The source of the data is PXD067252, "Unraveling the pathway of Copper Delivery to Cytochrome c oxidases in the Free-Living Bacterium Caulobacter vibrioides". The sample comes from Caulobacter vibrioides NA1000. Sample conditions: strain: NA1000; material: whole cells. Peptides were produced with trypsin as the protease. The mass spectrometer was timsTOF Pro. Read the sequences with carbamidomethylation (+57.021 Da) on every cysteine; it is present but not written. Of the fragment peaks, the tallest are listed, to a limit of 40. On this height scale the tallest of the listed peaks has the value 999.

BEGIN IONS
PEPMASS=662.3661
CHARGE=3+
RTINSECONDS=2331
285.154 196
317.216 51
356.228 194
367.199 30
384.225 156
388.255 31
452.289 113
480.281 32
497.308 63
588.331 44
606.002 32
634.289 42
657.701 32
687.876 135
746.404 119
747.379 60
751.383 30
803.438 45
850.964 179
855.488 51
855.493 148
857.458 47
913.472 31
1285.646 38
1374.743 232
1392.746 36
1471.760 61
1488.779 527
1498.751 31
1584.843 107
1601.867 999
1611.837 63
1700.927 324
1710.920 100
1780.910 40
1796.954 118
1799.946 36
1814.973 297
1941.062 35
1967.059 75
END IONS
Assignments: 317.216 = y3 +LGK, 388.255 = y4 +A, 588.331 = y6 +AE, 855.493 = y9 +PAV, 1374.743 = y14, 687.876 = y14^2+, 1488.779 = y15 +N, 1601.867 = y16 +L, 1700.927 = y17 +V, 850.964 = y17^2+, 1814.973 = y18 +N, 285.154 = b3 +GLN, 384.225 = b4 +V, 497.308 = b5 +L, 1471.760 = y15-NH3, 1584.843 = y16-NH3, 1796.954 = y18-H2O, 367.199 = b4-NH3, 480.281 = b5-NH3, 356.228 = a4
Candidate sequences:
1) GLNVLNGELT[Dehydrated]HPAVAEALGK	unlikely, 25%
2) GLNVLNGE[Dehydrated]LTHPAVAEALGK	unlikely, 10%